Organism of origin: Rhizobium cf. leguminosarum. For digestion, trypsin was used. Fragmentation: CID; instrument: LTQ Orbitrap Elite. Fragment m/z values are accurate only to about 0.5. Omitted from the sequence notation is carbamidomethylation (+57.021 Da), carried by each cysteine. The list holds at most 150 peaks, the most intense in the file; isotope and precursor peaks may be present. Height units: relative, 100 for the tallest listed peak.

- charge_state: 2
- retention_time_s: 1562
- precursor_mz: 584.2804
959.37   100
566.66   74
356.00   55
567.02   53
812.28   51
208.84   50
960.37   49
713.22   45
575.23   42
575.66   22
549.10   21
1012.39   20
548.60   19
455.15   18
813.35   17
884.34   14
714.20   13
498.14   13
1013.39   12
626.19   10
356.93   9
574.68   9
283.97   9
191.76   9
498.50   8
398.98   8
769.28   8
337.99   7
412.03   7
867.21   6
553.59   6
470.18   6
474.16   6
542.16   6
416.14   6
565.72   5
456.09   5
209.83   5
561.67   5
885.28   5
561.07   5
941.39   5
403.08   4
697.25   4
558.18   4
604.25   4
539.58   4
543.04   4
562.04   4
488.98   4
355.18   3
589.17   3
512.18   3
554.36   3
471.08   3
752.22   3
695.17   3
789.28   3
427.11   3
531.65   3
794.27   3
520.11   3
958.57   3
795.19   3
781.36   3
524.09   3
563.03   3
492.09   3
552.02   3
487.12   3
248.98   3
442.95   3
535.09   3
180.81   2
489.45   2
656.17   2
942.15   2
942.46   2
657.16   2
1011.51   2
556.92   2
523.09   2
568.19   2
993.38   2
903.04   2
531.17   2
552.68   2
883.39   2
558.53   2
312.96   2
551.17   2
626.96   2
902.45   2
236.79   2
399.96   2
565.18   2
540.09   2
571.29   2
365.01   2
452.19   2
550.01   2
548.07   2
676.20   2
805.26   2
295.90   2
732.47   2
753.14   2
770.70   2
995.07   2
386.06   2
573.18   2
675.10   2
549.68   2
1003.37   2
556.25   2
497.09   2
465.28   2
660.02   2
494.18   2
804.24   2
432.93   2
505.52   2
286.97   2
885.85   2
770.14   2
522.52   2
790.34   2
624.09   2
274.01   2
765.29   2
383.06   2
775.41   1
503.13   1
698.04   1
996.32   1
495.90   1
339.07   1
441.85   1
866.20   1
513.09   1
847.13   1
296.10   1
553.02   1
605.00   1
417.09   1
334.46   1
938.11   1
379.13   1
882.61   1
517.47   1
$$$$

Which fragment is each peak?
* 283.97 = y3 +GAH
* 398.98 = y4 +D
* 512.18 = y5 +I
* 626.19 = y6 +N
* 713.22 = y7 +S
* 812.28 = y8 +V
* 959.37 = y9 +F
* 549.10 = y10^2 +H
* 356.00 = b3 +AHF
* 455.15 = b4 +V
* 542.16 = b5 +S
* 656.17 = b6 +N
* 769.28 = b7 +I
* 884.34 = b8 +D
* 1012.39 = b10 +GA
* 794.27 = y8-H2O
* 337.99 = b3-H2O
* 524.09 = b5-H2O
* 427.11 = a4
* 575.23 = precursor-H2O^2
* 356.93 = b3 iso1
* 399.96 = y4 iso1
* 456.09 = b4 iso1
* 513.09 = y5 iso1
* 714.20 = y7 iso1
* 770.14 = b7 iso1
* 813.35 = y8 iso1
* 885.28 = b8 iso1
* 960.37 = y9 iso1
* 1013.39 = b10 iso1

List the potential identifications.
AHFVSNIDGAH, almost certain, 99%